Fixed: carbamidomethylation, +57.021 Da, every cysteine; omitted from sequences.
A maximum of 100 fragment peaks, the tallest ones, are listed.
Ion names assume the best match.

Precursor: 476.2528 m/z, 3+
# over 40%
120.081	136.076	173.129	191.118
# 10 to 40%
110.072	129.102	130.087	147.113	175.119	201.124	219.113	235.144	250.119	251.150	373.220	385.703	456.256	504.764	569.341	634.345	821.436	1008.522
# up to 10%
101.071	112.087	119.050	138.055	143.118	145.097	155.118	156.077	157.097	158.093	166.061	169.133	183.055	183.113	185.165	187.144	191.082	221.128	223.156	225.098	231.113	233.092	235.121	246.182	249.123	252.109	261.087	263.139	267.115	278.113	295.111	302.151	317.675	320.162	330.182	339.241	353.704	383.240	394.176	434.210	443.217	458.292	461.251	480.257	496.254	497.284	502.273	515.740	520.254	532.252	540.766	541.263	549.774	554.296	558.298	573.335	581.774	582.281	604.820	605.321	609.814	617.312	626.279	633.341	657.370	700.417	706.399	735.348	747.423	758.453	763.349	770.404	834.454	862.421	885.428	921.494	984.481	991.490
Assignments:
- 147.113: y1
- 246.182: y2
- 383.240: y3
- 497.284: y4
- 634.345: y5
- 317.675: y5++
- 747.423: y6
- 834.454: y7
- 921.494: y8
- 461.251: y8++
- 1008.522: y9
- 504.764: y9++
- 554.296: y10++
- 604.820: y11++
- 219.113: b2
- 320.162: b3
- 129.102: y1-H2O
- 130.087: y1-NH3
- 480.257: y4-NH3
- 617.312: y5-NH3
- 991.490: y9-NH3
- 496.254: y9-NH3++
- 302.151: b3-H2O
- 582.281: b11-H2O++
- 191.118: a2
- 110.072: immonium H
- 120.081: immonium F
- 605.321: y11++ isotope
Sequence: AFTVSSSLHNHVK, 0.99
PTMs: none | Elemental formula: C63H99N19O19 | Calculated mass: 1425.7365 Da | Error: +0.1 ppm | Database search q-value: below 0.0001 | Organism: Homo sapiens

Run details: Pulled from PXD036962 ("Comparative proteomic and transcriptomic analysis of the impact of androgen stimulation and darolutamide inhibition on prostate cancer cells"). The origin of the sample is Homo sapiens. The sample: strain: VCaP; material: prostate cancer cell line. Enzyme: trypsin. Instrument used: Q Exactive Plus. Fragmentation used: HCD.